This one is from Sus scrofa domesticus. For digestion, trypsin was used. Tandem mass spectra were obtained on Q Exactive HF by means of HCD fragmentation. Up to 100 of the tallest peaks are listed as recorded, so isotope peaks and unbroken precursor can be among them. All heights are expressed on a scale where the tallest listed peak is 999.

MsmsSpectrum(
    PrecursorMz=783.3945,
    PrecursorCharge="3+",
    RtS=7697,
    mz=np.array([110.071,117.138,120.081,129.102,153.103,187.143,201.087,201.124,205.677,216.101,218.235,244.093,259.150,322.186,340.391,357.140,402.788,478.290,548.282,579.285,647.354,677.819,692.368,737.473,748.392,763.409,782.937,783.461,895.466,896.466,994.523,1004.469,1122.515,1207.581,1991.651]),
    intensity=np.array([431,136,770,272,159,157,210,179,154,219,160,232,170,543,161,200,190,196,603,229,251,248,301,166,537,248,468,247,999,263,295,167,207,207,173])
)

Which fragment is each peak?
ion	m/z
y2 +FR	322.186
y4 +PE	548.282
y5 +V	647.354
y6 +T	748.392
y7 +F	895.466
y8 +V	994.523
b2 +AE	201.087
b5 +LQH	579.285
b6 +I	692.368
b7 +A	763.409
b11	1207.581
b12++ +F	677.819
internal TV	201.124
imm. H	110.071
imm. F	120.081
y7 13C	896.466

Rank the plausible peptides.
AELQHIATNDNFVFTVPEFR
ID confidence: 0.99

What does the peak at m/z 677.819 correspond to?
The annotation at m/z 677.819 is b12++, which stands for the first 12 residues (AELQHIATNDNF), charge 2+.

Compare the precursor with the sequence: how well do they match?
The error is +0.8 ppm, given a calculated m/z of 783.3938.

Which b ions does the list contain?
b2, b5, b6, b7, b11 and b12.

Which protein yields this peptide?
Collagen alpha-3(VI) chain (COL6A3, A0A8D0XST9), residues 386 to 405; the same sequence is also encoded elsewhere (other genes: 40).